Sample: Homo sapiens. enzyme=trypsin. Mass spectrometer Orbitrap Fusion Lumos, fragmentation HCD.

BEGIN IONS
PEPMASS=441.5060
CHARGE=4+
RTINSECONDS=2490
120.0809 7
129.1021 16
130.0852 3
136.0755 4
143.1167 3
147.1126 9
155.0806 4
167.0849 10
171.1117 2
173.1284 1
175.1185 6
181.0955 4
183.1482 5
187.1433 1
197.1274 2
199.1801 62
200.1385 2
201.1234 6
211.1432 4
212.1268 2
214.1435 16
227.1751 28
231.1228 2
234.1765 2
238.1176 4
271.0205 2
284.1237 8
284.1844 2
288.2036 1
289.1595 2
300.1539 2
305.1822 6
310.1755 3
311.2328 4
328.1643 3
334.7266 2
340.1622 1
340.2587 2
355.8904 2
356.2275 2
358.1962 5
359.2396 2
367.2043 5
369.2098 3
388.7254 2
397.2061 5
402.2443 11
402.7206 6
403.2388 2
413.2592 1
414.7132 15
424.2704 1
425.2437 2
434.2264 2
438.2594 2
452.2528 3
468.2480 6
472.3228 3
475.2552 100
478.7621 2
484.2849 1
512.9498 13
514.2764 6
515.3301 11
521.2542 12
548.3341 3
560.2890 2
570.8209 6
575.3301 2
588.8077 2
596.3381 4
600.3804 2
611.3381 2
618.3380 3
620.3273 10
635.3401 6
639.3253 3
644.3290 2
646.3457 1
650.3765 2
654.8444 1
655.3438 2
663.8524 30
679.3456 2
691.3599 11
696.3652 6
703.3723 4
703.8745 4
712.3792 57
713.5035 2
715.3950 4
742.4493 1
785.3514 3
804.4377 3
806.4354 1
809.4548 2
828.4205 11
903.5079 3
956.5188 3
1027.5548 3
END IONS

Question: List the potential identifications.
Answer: LLLPGELAKHAVSEGTK
Assignment confidence: confident
Next best: none close

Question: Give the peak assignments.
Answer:
475.26: y14+++
199.18: a2
712.38: y14++
663.85: y13++
227.18: b2
129.10: y1-H2O
414.71: y8++
512.95: y15+++
521.25: y5
828.42: y8
691.36: y7
620.33: y6
147.11: y1
284.12: int(PGE)
305.18: y3
635.34: y12++
570.82: y11++
468.25: int(PGELA)
514.28: y10++
397.21: int(LPGE)
183.15: int(LP-CO)
596.34: int(PGELAK)
703.87: y14-H2O++ 13C
155.08: int(PG)
211.14: int(LP)
703.37: y14-H2O++
130.09: y1-NH3
143.12: int(AV-CO)
1027.55: y10
956.52: y9
655.34: y13-NH3++
200.14: int(AK)
434.23: y4
478.76: y9++
171.11: int(AV)
340.26: b3
300.15: int(GEL)
654.84: y13-H2O++
Likely interfering peptide: DLKPQNLLINR (3+), giving y1 175.12, y2 289.16, y3 402.24, y4 515.33, b6 696.37, b7 809.45